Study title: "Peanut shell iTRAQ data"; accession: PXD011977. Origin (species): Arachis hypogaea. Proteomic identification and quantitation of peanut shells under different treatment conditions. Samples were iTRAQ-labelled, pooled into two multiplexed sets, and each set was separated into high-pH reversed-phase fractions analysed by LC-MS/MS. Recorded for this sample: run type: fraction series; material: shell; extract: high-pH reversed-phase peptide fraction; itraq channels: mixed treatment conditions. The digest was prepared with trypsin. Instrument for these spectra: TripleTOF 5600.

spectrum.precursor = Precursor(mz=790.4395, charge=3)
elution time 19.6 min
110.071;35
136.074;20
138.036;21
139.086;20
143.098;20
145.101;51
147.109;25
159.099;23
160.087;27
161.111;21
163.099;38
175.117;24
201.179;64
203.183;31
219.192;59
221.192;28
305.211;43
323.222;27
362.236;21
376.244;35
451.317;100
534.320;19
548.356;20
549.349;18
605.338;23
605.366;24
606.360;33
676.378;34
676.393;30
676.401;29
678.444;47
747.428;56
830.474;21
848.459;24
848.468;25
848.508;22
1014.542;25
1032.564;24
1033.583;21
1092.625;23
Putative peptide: [iTRAQ8plex]-ASAAAATTTQVDEAVQVK[iTRAQ8plex]
How sure: very high, 99%
Modified residues: an iTRAQ 8-plex tag on the N-terminus and an iTRAQ 8-plex tag on K18
Error: -3.9 ppm
Matched intensity: 36%
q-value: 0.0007
Protein's organism: Arachis hypogaea
Residues whose order the peaks leave open: S2-A3, T8-V11, D12-V15, Q16-V17
Peaks accounted for:
- 451.317: y1
- 747.428: b6
- 678.444: y3
- 305.211: cleaved tag
- 376.244: b1
- 676.393: b5
- 848.468: b7
- 1032.564: b9-H2O
- 605.366: b4
- 1092.625: y7
- 830.474: b7-H2O
- 534.320: b3